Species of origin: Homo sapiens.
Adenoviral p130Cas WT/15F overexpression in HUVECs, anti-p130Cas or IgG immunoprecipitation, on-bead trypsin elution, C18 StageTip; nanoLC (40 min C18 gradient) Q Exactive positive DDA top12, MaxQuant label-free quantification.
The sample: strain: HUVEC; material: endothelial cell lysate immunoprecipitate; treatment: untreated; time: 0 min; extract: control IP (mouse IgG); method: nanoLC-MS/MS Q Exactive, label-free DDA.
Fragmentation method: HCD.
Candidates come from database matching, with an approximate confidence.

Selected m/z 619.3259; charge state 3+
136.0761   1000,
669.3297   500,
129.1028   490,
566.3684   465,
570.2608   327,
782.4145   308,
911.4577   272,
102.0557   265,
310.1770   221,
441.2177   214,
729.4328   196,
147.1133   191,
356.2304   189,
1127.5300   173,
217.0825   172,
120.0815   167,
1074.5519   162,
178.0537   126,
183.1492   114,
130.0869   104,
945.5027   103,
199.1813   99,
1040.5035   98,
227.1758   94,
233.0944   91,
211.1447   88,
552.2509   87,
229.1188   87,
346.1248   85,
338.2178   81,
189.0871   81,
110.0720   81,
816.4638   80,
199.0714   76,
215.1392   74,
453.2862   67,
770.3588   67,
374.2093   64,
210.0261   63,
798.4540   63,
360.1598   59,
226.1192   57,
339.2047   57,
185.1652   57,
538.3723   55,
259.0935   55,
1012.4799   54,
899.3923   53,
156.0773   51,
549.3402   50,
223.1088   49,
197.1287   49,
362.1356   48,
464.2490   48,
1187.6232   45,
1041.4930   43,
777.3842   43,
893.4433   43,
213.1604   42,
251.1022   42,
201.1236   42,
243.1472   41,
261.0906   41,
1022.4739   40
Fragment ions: 102.0557 = Imm-E | 129.1028 = y1-H2O+ | 130.0869 = y1-NH3+ | 136.0761 = Imm-Y | 147.1133 = y1+ | 183.1492 = internal-LP-CO | 185.1652 = internal-IV-CO | 189.0871 = internal-SE-CO | 199.0714 = internal-SE-H2O | 201.1236 = internal-VE-CO | 211.1447 = internal-LP | 213.1604 = internal-IV | 217.0825 = internal-SE | 223.1088 = internal-YS-CO | 226.1192 = b2-NH3+ | 229.1188 = internal-VE | 233.0944 = internal-EM-CO | 243.1472 = b2+ | 251.1022 = internal-YS | 259.0935 = internal-EE | 261.0906 = internal-EM | 310.1770 = y2+ | 338.2178 = b3-H2O+ | 339.2047 = b3-NH3+ | 346.1248 = internal-SEE | 356.2304 = b3+ | 360.1598 = internal-VEM | 374.2093 = internal-PIY | 441.2177 = y3+ | 453.2862 = b4+ | 464.2490 = b8-H2O++ | 538.3723 = a5+ | 549.3402 = b5-NH3+ | 552.2509 = y4-H2O+ | 566.3684 = b5+ | 570.2608 = y4+ | 669.3297 = y5+ | 729.4328 = b6+ | 782.4145 = y6+ | 798.4540 = b7-H2O+ | 816.4638 = b7+ | 893.4433 = y7-H2O+ | 911.4577 = y7+ | 945.5027 = b8+ | 1040.5035 = y8+ | 1074.5519 = b9+ | 1127.5300 = y9+
Best hit: KNLPIYSEEIVEMYK [0.99]
Mods: none
Elemental formula: C85H134N18O26S
Cleavages seen: 13 of 14